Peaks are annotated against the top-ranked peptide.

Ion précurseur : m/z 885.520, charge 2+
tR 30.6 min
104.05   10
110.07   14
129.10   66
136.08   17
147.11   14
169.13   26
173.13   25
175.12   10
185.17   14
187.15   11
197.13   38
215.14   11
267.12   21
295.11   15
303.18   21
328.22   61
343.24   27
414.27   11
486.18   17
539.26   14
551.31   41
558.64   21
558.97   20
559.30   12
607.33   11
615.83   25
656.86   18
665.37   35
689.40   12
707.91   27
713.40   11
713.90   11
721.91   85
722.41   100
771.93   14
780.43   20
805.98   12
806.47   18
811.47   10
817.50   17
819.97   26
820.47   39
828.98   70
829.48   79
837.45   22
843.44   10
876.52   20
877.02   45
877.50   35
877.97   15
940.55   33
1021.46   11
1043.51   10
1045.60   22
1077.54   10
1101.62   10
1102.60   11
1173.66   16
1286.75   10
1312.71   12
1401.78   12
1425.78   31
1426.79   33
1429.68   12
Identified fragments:
328.22: y3
551.31: b9(2+)
615.83: b10(2+)
656.86: b11-17(2+)
665.37: b11(2+)
713.40: b12-17(2+)
713.90: b12-17(2+) iso1
721.91: b12(2+)
722.41: b12(2+) iso1
819.97: b14(2+)
820.47: b14(2+) iso1
828.98: y14(2+)
829.48: y14(2+) iso1
876.52: prec-18(2+)
940.55: y8
1101.62: b9
1312.71: b11-17
1425.78: b12-17
1426.79: b12-17 iso1
Candidate peptides:
1. LAKVRFDRDEVIPVI 0.99
Mods: none
Calculated monoisotopic mass: 1769.0200 Da
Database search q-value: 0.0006
Protein match: Nitroreductase (Amuc_1440, B2UKY9)
Position in protein: 201-215
Taxon: Akkermansia muciniphila
Measured neutral mass: 1769.025 Da

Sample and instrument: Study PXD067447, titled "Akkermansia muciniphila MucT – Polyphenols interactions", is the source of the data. In terms of species, the sample is from Akkermansia muciniphila ATCC BAA-835. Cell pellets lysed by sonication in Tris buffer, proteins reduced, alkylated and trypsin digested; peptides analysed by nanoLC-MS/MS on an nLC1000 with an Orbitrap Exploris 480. Sample conditions: strain: MucT (ATCC BAA-835); material: cells; medium: basal medium; treatment: vehicle control; time: 21 h. Digest: trypsin. Fragmentation was carried out by HCD, with Orbitrap Exploris 480 as the instrument.